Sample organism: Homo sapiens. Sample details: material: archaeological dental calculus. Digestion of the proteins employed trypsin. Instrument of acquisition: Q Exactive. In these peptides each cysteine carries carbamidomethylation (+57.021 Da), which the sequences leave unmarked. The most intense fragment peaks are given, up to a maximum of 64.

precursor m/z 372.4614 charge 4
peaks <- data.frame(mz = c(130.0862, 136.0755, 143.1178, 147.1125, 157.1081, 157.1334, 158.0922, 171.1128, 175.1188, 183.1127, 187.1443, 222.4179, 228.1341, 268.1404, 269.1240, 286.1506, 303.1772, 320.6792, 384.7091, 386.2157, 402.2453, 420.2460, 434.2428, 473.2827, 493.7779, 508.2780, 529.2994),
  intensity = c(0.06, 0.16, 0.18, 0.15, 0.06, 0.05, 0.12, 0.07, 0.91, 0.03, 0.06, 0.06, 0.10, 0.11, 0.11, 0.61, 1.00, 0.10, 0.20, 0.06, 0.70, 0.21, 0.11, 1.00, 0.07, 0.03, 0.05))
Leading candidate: REPTRQVFAVQR - high
Theoretical neutral mass: 1485.8164 Da | Share of listed intensity explained: 86% | Species: Homo sapiens | Measured neutral mass: 1485.816 Da
Peak identities:
ion	m/z
int AV-CO	143.1178
y(1)-H2O	157.1081
y(1)-NH3	158.0922
int AV	171.1128
y(1)	175.1188
int QV	228.1341
b(2)-H2O	268.1404
b(2)-NH3	269.1240
b(2)	286.1506
y(2)	303.1772
b(5)++	320.6792
b(6)++	384.7091
int TRQ	386.2157
y(3)	402.2453
b(7)++	434.2428
y(4)	473.2827
y(8)-NH3++	493.7779